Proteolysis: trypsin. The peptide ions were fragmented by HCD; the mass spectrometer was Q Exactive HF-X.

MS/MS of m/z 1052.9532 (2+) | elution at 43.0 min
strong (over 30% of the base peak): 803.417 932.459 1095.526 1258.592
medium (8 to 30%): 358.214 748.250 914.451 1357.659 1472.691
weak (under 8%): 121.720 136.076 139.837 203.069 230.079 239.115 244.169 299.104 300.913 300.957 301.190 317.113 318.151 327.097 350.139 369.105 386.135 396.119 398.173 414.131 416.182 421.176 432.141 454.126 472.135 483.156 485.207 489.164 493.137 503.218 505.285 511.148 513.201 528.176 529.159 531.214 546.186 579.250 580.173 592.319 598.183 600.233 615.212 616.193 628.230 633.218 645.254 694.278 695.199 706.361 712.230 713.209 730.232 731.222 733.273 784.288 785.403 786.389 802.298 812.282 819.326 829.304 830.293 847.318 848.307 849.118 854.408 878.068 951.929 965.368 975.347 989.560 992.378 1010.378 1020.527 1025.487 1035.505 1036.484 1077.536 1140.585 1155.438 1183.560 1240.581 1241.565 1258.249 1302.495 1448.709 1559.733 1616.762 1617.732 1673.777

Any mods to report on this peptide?
Yes, the peptide carries deamidation on N4.

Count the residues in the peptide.
Length: 20 residues.

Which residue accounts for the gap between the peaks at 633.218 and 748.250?
The distance between the peaks is 115.032, which fits the residue mass of aspartate (D), 115.027.

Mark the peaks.
  244.169 y2 +PK
  301.190 y3 +G
  358.214 y4 +G
  505.285 y5 +F
  592.319 y6 +S
  706.361 y7 +N
  803.417 y8 +P
  932.459 y9 +E
  1095.526 y10 +Y
  1258.592 y11 +Y
  1357.659 y12 +V
  1472.691 y13 +D
  1559.733 y14 +S
  1673.777 y16 +GG
  951.929 y18(2+) +NN[Deamidated]
  203.069 b2 +SD
  317.113 b3 +N
  432.141 b4 +N[Deamidated]
  489.164 b5 +G
  546.186 b6 +G
  633.218 b7 +S
  748.250 b8 +D
  847.318 b9 +V
  1010.378 b10 +Y
  1302.495 b12 +YE
  785.403 y8-18
  786.389 y8-17
  914.451 y9-18
  1240.581 y11-18
  1241.565 y11-17
  299.104 b3-18
  414.131 b4-18
  472.135 b5-17
  528.176 b6-18
  529.159 b6-17
  615.212 b7-18
  616.193 b7-17
  730.232 b8-18
  731.222 b8-17
  829.304 b9-18
  830.293 b9-17
  992.378 b10-18
  1155.438 b11-18
  819.326 a9
  230.079 int. DN
  136.076 imm(Y)

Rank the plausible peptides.
SDNN[Deamidated]GGSDVYYEPNSFGGPK 0.99